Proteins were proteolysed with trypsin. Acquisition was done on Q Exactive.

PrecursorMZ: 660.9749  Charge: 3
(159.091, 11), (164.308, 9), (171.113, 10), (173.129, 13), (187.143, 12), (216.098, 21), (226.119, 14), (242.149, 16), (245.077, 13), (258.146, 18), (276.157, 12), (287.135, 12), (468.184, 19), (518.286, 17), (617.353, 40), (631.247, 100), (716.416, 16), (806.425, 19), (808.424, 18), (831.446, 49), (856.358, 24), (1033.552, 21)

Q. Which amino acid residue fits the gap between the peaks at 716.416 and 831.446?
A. The gap amounts to 115.030; the matching residue is aspartate (D) at residue mass 115.027.

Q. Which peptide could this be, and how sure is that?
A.
- TDHNYPAGFM[Oxidation]DVVELEK 90%

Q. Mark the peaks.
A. 226.119 [internal PAG], 258.146 [y2-H2O+], 276.157 [y2+], 468.184 [b4+], 518.286 [y4+], 617.353 [y5+], 631.247 [b5+], 716.416 [y6+], 831.446 [y7+], 856.358 [b8+]

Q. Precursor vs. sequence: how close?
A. Using the theoretical m/z of 660.9718, one obtains an error of +4.7 ppm.